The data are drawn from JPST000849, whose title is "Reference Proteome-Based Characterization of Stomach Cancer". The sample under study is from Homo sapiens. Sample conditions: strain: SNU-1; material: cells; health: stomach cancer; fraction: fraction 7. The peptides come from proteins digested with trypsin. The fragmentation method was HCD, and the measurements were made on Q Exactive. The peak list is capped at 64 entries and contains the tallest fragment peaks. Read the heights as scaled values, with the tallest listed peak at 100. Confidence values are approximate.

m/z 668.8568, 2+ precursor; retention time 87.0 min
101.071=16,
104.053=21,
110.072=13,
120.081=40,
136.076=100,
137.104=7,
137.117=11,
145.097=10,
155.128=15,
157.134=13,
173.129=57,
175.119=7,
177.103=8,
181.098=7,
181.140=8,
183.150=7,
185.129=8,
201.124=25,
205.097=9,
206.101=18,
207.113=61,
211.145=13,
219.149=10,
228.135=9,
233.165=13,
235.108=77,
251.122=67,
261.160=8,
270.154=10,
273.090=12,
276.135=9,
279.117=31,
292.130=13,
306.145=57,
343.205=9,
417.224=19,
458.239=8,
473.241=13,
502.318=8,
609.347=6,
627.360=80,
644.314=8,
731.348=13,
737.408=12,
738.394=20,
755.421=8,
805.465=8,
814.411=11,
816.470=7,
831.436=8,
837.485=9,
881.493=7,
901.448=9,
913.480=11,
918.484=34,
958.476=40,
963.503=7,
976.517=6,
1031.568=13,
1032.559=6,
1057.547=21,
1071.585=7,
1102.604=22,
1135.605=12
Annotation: y1 +K[Label:13C(6)15N(2)] = 155.13; y2 +D = 270.15; y3 +F = 417.22; y5 +PL = 627.36; y6 +Q = 755.42; y7 +Y = 918.48; y8 +L = 1031.57; y9 +A = 1102.60; b2 +YA = 235.11; b3 +A = 306.15; y1-H2O = 137.12; y5-H2O = 609.35; y6-H2O = 737.41; y6-NH3 = 738.39; y7-NH3 = 901.45; a2 = 207.11; int AL-CO = 157.13; int PL-CO = 183.15; int AL = 185.13; int PL = 211.15; int LF-CO = 233.17; int LF = 261.16; int YQ = 292.13; int PLFD = 473.24; imm. Q = 101.07; imm. F = 120.08; imm. Y = 136.08
Best hit: YAALYQPLFDK[Label:13C(6)15N(2)]
Estimated confidence: almost certain
Alternatives: -
Modifications: a heavy SILAC label on K11
Mass error: +2.7 ppm
Share of listed intensity explained: 57%
Bonds covered: 8 of 10
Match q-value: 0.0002
Source protein: Nucleosome assembly protein 1-like 4 (NAP1L4, Q99733)
Residues: 95-105
Observed mass: 1335.699 Da